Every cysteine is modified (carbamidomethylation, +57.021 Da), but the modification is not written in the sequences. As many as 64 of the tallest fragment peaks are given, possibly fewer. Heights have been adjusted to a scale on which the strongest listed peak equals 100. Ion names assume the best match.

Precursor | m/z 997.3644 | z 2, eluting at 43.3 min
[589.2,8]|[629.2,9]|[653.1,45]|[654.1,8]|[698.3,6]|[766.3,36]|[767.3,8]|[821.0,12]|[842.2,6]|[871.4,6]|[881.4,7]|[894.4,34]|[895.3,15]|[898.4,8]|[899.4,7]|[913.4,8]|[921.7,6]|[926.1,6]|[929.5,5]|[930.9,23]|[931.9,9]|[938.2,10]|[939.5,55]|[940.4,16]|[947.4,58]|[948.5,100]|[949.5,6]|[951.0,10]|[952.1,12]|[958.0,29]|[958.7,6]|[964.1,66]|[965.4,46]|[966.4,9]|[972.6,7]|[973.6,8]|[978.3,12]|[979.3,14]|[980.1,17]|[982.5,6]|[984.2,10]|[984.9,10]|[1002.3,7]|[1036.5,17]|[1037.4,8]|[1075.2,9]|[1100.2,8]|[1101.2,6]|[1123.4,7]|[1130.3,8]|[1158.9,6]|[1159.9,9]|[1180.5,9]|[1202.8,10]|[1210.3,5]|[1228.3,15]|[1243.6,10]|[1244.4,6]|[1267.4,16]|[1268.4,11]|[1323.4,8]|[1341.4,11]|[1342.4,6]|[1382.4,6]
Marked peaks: 629.2 = b6-H3PO4; 653.1 = y5; 654.1 = y5 isotope; 766.3 = y6; 767.3 = y6 isotope; 821.0 = y15^2+; 871.4 = b8; 894.4 = y7; 895.3 = y7 isotope; 947.4 = y8-H2O; 948.5 = precursor-H3PO4^2+; 958.0 = b9; 965.4 = y8; 966.4 = y8 isotope; 1002.3 = b11-H3PO4; 1036.5 = y9; 1037.4 = y9 isotope; 1100.2 = b11; 1101.2 = b11 isotope; 1123.4 = y10; 1130.3 = b12-H3PO4; 1180.5 = y11; 1210.3 = b12-H2O; 1228.3 = b12; 1243.6 = b13-H3PO4; 1244.4 = b13-H3PO4 isotope; 1267.4 = y12; 1268.4 = y12 isotope; 1323.4 = b13-H2O; 1341.4 = b13; 1342.4 = b13 isotope; 1382.4 = y13
Peptide candidates:
1) S[Phospho]GEEEDSGSAAQLGM[Oxidation]CNR, probability 0.90
2) SGEEEDS[Phospho]GSAAQLGM[Oxidation]CNR, probability 0.05
Localization is not certain.
Monoisotopic mass: 1992.7191 Da
Matched intensity: 59%
Bond coverage: 10 of 17
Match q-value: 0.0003
Protein: Huntingtin (Htt, P42859)
Location: 1853-1870
Measured neutral mass: 1992.714 Da

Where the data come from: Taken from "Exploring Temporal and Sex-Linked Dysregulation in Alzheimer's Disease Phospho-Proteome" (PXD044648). In terms of species, the sample is from Mus musculus. The sample: material: hippocampus; time: 9 months of age; extract: TiO2-enriched phosphopeptides. The sample was digested using trypsin. The peptide ions were fragmented by CID; the mass spectrometer was LTQ Orbitrap Elite. Fragment m/z values are accurate only to about 0.5.